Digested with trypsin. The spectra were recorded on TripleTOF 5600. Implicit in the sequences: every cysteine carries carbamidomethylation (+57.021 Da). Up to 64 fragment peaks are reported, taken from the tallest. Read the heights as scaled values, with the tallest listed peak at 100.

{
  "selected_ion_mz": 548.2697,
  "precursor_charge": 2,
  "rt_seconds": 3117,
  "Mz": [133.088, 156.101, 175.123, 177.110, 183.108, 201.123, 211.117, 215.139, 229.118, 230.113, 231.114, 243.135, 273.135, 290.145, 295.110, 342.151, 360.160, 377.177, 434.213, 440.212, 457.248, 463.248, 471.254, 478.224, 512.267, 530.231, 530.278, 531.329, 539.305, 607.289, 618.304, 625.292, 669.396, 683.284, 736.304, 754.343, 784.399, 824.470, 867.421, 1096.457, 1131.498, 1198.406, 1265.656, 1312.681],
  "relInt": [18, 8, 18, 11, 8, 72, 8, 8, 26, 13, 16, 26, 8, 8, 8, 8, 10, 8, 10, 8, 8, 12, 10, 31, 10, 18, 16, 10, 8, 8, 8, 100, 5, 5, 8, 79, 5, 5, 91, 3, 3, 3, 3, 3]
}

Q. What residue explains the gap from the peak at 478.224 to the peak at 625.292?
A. A residue mass of 147.068, that of phenylalanine (F), matches the observed gap of 147.068.

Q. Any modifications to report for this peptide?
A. The answer is no.

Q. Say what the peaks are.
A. y5 (625.292) | y7 (867.421) | a2 (201.123) | y4 (478.224) | b2 (229.118) | internal LE (243.135) | y7++ (434.213) | internal LE-CO (215.139) | y2 (290.145) | y3 (377.177)

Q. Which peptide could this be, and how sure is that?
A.
- DLLEFTSDR, 99%

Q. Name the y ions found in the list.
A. y2, y3, y4, y5 and y7.